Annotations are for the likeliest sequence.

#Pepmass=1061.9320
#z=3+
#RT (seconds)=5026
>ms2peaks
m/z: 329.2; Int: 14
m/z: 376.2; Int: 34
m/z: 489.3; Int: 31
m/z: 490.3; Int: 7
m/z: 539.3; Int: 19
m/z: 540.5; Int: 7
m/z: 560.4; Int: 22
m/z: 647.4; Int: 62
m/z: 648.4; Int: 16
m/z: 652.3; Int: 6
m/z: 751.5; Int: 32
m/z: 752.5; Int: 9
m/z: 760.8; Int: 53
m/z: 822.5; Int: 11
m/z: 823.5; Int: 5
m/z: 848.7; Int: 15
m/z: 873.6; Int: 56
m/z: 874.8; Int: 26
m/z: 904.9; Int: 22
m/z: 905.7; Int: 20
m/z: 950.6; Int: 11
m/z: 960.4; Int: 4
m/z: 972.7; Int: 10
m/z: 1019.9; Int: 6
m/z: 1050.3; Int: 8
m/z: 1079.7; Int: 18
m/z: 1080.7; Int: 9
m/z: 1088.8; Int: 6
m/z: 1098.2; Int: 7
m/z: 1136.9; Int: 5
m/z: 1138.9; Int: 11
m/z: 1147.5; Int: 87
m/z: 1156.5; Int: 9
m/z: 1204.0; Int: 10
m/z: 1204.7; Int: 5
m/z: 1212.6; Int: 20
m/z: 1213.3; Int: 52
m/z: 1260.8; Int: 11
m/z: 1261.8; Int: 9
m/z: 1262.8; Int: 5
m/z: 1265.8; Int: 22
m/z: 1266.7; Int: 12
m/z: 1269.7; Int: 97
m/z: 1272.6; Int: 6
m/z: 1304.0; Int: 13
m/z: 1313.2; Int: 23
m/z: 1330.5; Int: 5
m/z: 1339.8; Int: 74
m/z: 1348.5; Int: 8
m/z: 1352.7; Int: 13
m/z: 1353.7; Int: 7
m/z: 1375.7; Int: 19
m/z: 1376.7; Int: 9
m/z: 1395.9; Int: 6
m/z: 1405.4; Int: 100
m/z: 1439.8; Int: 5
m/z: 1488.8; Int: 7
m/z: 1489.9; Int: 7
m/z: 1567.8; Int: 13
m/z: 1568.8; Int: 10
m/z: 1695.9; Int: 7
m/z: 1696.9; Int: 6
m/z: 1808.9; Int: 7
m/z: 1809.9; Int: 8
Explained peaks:
  329.2 b1
  376.2 y1
  489.3 y2
  490.3 y2 13C
  539.3 b3
  560.4 y3
  647.4 y4
  648.4 y4 13C
  751.5 b5
  752.5 b5 13C
  822.5 b6
  823.5 b6 13C
  848.7 b14^2
  873.6 y6
  904.9 b15^2
  950.6 b7
  960.4 y16^2
  972.7 y7
  1079.7 b8
  1080.7 b8 13C
  1156.5 b20^2
  1212.6 b21^2
  1261.8 y10
  1262.8 y10 13C
  1265.8 b10
  1269.7 b22^2
  1313.2 b23^2
  1348.5 b24^2
  1352.7 b11
  1353.7 b11 13C
  1375.7 y11
  1376.7 y11 13C
  1395.9 b25-H2O^2
  1439.8 b12
  1488.8 y12
  1489.9 y12 13C
  1567.8 b13
  1568.8 b13 13C
  1695.9 b14
  1696.9 b14 13C
  1808.9 b15
  1809.9 b15 13C
Plausible peptides:
1) [TMT6plex]-VPILVAQEGESSQQLNDSSVIISALK[TMT6plex]: 0.99
Elemental formula: C134[13C]8H241N33[15N]2O46 | Theoretical neutral mass: 3182.7804 Da | Precursor error: -2.0 ppm | Backbone bonds with an ion: 20 of 25 | Source protein: Prostaglandin E synthase 2 (PTGES2, Q9H7Z7) | Protein positions: 148-173 | Organism: Homo sapiens | Neutral mass: 3182.774 Da | Order not fixed by the main ion series: P2-I3, L4-V5, G9-E10, D17-S19

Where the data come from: Sample organism: Homo sapiens. Sample conditions: material: nuclear lysate; extract: streptavidin enrichment of biotin-tagged chromatin proteins. The peptides result from digestion with trypsin. The fragmentation method was CID, and the measurements were made on LTQ Orbitrap. Fragment m/z values are accurate only to about 0.5.